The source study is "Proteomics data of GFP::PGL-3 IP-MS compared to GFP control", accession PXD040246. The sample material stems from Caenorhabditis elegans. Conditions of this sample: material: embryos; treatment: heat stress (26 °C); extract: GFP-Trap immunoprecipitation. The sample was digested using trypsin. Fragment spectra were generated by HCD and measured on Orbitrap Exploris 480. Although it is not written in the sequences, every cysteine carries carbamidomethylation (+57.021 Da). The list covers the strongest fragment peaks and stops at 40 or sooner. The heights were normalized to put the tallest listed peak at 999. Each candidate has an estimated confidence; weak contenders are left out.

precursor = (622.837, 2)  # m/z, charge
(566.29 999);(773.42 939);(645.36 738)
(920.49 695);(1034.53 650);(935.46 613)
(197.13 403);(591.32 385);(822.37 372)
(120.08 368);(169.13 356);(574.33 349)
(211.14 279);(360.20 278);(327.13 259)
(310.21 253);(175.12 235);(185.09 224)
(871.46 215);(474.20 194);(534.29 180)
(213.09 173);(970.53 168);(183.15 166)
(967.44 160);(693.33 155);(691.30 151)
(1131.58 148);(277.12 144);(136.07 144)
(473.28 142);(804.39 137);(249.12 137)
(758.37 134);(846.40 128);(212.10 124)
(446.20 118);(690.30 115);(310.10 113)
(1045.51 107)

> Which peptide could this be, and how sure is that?
1. IPVIENM(+15.99)GVTR: 0.99

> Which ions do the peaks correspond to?
175.12 [y1+] | 693.33 [y6+] | 822.37 [y7+] | 935.46 [y8+] | 1034.53 [y9+] | 1131.58 [y10+] | 566.29 [y10++] | 211.14 [b2+] | 310.21 [b3+] | 758.37 [y7-CH4SO+] | 871.46 [y8-CH4SO+] | 970.53 [y9-CH4SO+] | 534.29 [y10-CH4SO++] | 183.15 [a2+]

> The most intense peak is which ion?
Ion: y10++. m/z: 566.29. Corresponds to the last 10 residues (PVIENMGVTR), charge 2+.

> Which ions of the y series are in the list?
y1, y6, y7, y8, y9 and y10.